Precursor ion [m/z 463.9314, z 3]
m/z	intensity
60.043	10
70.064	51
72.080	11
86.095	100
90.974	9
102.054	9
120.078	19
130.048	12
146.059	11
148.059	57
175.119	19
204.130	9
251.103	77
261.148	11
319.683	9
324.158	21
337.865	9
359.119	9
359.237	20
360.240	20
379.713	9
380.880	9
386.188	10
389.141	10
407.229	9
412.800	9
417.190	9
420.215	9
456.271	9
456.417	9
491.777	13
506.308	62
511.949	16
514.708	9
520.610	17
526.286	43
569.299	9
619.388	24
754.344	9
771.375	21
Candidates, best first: {"ERK[+43.0058]ENALFALR": "unlikely, 35%", "another sequence or form": "likely, 65%"}
Neutral mass: 1388.772 Da
Ion assignments: 86.095 immonium L/I, 102.054 a1+, 120.078 immonium F, 175.119 y1+, 359.237 y3+, 386.188 b6++, 506.308 y4+, 619.388 y5+, 754.344 b6-NH3+, 771.375 b6+

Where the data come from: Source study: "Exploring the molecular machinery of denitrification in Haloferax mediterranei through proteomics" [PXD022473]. Sample: Haloferax mediterranei ATCC 33500. Conditions of this sample: strain: R-4 (ATCC 33500); material: membrane fraction (detergent micelles); genotype: wild type; treatment: anaerobic with 50 mM nitrate (denitrifying); time: 6 days anaerobic incubation; medium: 20% salt water with 0.5% yeast extract; extract: Triton X-100 solubilised membrane proteins; method: reversed-phase peptide LC, positive ESI QTOF, Auto MS/MS. Protein digestion was performed with trypsin. The fragmentation method was CID.